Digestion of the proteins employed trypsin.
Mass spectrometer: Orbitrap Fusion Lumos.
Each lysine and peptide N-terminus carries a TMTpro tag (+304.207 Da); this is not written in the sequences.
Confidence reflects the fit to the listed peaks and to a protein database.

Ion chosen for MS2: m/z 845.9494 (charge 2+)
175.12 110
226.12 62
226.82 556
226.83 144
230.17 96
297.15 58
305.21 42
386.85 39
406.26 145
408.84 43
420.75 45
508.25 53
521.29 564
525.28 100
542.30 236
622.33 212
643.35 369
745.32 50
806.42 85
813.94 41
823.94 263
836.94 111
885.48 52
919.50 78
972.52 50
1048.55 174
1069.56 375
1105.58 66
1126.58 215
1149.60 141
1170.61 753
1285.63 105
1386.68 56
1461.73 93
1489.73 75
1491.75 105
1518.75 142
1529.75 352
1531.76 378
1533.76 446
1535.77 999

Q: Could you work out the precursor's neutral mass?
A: (m/z − 1.00728) × 2 = 1689.884 Da.

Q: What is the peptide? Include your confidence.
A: {"TDTPSLETPQAAR": "confident, 99%"}

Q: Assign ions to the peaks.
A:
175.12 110 y1
226.12 62 int. PQ
226.82 556 n/a
226.83 144 n/a
230.17 96 n/a
297.15 58 int. PQA
305.21 42 cleaved tag
386.85 39 n/a
406.26 145 b1
408.84 43 n/a
420.75 45 n/a
508.25 53 n/a
521.29 564 b2
525.28 100 y5-NH3
542.30 236 y5
622.33 212 b3
643.35 369 y6
745.32 50 n/a
806.42 85 b5
813.94 41 n/a
823.94 263 n/a
836.94 111 precursor-H2O 2+
885.48 52 y8
919.50 78 b6
972.52 50 y9
1048.55 174 b7
1069.56 375 y10
1105.58 66 n/a
1126.58 215 n/a
1149.60 141 b8
1170.61 753 y11
1285.63 105 y12
1386.68 56 n/a
1461.73 93 n/a
1489.73 75 n/a
1491.75 105 n/a
1518.75 142 n/a
1529.75 352 n/a
1531.76 378 n/a
1533.76 446 n/a
1535.77 999 n/a

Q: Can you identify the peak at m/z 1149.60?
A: That's b8 at m/z 1149.60, in other words the first 8 residues (TDTPSLET), charge 1+.

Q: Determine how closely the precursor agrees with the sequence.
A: Calculation gives m/z 845.9502, hence an error of -0.9 ppm.

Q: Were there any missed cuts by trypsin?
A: Count: 0.

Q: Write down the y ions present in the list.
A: y1, y5, y6, y8, y9, y10, y11 and y12.